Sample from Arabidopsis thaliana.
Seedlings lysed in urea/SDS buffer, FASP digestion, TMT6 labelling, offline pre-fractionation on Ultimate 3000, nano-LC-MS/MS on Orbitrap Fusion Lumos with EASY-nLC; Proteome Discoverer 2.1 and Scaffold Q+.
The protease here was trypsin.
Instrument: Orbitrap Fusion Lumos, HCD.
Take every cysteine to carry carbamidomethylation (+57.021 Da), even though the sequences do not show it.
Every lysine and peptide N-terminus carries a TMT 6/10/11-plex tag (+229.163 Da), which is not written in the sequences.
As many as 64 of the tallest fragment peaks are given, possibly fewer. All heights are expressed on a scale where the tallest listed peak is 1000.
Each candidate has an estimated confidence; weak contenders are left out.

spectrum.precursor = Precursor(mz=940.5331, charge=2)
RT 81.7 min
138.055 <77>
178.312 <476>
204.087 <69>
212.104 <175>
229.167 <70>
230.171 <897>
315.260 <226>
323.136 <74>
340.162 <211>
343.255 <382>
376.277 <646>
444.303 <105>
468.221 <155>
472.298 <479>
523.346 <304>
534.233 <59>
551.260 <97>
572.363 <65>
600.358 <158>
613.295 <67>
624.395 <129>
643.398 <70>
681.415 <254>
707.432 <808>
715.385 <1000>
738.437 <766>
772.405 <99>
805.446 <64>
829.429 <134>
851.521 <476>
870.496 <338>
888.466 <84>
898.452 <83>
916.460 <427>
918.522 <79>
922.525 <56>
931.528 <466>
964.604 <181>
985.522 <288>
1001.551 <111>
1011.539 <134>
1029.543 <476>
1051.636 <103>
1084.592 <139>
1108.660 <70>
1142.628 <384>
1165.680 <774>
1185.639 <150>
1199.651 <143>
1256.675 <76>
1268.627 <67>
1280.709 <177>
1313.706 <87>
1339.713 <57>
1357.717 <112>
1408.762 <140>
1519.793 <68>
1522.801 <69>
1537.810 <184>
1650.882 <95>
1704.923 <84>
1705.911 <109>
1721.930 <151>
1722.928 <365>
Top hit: LEQN[Deamidated]GGSIIGGTFK
Confidence: 99%
Molecular formula: C78[13C]8H140N18[15N]2O26
Theoretical neutral mass: 1879.0457 Da
Explained intensity: 70%
Residues whose order the peaks leave open: none
Annotation:
ion	m/z
y1	376.277
y2	523.346
y3	624.395
y4	681.415
y5	738.437
y6	851.521
y7	964.604
y8	1051.636
y9	1108.660
y10	1165.680
y11	1280.709
y12	1408.762
y13	1537.810
b1	343.255
b2	472.298
b3	600.358
b4	715.385
b5	772.405
b6	829.429
b7	916.460
b8	1029.543
b9	1142.628
b10	1199.651
b11	1256.675
b12	1357.717
y13-H2O	1519.793
b7-H2O	898.452
b8-H2O	1011.539
b12-H2O	1339.713
a1	315.260
a2	444.303
a3	572.363
a7	888.466
a8	1001.551
prec-H2O++	931.528
cleaved tag	230.171